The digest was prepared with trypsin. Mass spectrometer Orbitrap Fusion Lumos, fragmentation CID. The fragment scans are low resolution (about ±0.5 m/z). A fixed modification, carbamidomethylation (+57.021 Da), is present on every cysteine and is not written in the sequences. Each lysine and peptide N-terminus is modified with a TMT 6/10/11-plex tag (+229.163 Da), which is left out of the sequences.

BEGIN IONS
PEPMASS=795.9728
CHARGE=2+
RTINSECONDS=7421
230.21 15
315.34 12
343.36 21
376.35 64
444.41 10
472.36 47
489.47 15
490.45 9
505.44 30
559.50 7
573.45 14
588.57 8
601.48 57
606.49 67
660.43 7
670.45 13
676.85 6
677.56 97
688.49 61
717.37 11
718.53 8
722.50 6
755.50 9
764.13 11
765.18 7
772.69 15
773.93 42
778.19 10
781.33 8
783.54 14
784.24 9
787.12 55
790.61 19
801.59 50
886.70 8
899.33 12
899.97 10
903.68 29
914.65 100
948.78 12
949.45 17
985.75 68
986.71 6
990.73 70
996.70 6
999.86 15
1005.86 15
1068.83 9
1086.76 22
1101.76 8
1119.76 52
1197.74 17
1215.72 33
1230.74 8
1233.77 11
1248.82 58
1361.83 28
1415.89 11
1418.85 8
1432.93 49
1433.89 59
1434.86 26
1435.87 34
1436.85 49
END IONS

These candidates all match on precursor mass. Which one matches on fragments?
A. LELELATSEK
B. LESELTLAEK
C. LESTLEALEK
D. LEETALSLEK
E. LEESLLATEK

E

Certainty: 99%
Interpreted peaks: y1 +K at 376.35, y2 +E at 505.44, y3 +T at 606.49, y4 +A at 677.56, y5 +L at 790.61, y6 +L at 903.68, y7 +S at 990.73, y8 +E at 1119.76, y9 +E at 1248.82, b1 +L at 343.36, b2 +E at 472.36, b3 +E at 601.48, b4 +S at 688.49, b5 +L at 801.59, b6 +L at 914.65, b7 +A at 985.75, b8 +T at 1086.76, b9 +E at 1215.72, y3-18 at 588.57, y5-18 at 772.69, y8-18 at 1101.76, y9-18 at 1230.74, b4-18 at 670.45, b5-18 at 783.54, b8-18 at 1068.83, b9-18 at 1197.74, a1 at 315.34, a2 at 444.41, a3 at 573.45, y6-17 or a6 at 886.70, parent-18^2 at 787.12, b7+i at 986.71